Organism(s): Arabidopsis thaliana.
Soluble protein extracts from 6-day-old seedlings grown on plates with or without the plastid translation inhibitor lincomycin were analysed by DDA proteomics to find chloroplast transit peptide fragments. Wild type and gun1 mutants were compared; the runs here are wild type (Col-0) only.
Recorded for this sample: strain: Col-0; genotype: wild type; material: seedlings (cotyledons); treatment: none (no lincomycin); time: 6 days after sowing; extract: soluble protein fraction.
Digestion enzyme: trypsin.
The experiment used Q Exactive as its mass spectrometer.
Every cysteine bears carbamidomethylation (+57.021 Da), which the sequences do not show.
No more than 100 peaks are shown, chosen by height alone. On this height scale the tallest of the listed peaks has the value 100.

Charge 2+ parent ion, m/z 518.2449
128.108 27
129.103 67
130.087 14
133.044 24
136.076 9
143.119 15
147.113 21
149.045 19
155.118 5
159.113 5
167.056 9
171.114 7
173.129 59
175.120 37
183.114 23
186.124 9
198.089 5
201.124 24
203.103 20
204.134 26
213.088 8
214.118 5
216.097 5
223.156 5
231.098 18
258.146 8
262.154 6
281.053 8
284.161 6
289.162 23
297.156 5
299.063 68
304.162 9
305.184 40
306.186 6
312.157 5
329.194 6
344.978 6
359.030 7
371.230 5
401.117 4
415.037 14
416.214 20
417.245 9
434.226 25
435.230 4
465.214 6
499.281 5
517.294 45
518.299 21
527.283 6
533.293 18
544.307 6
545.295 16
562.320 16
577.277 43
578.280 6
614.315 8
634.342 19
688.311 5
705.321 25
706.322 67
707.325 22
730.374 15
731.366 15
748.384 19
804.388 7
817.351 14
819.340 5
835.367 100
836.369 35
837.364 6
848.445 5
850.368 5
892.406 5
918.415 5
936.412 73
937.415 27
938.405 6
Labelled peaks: 175.120 -> y1 +R, 304.162 -> y2 +E, 417.245 -> y3 +L, 577.277 -> y4 +C, 706.322 -> y5 +E, 835.367 -> y6 +E, 936.412 -> y7 +T, 201.124 -> b2 +VT, 688.311 -> y5-H2O, 817.351 -> y6-H2O, 183.114 -> b2-H2O, 312.157 -> b3-H2O, 173.129 -> a2, 133.044 -> imm. C(cam), 578.280 -> y4 iso1, 707.325 -> y5 iso1, 836.369 -> y6 iso1, 937.415 -> y7 iso1
Candidate sequences:
1. VTEECLER (confident)
Intensity explained: 41%